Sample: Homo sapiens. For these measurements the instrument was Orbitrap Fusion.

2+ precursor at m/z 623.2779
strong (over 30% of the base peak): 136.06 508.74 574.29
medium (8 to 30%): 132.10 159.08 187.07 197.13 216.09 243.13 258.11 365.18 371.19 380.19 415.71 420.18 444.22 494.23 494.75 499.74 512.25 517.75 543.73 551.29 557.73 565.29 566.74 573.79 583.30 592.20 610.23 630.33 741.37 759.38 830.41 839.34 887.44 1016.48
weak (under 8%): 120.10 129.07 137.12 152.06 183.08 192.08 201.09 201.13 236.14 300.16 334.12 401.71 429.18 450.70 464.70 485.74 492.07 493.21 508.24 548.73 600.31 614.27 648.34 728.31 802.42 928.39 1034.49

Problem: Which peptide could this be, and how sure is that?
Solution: R[+10.0083]S[+79.9663]EEK[+8.0142]EAGEI [confident]

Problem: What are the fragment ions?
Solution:
ion	m/z
p-H3PO4++	574.29
b9-H3PO4++	508.74
y2-H2O	243.13
internal-GE	187.07
b6-H3PO4	759.38
b5-H3PO4	630.33
b4-H3PO4	494.23
b4	592.20
b8-H3PO4	887.44
b7-H3PO4	830.41
y4-H2O	371.19
b9++	557.73
internal-EAG	258.11
b7-H3PO4++	415.71
b3-H3PO4	365.18
b6-H3PO4++	380.19
y1	132.10
b9-H3PO4	1016.48
b6-H2O	839.34
internal-GE-CO	159.08
b6-H2O++	420.18
b8-H3PO4++	444.22
b2	334.12
b7++	464.70
b5	728.31
internal-AG	129.07
p-H2O++	614.27
b6++	429.18
b9-H2O++	548.73
b8++	493.21
b7	928.39
internal-EA-H2O	183.08
y3-H2O	300.16
internal-EA	201.09
b2-H3PO4	236.14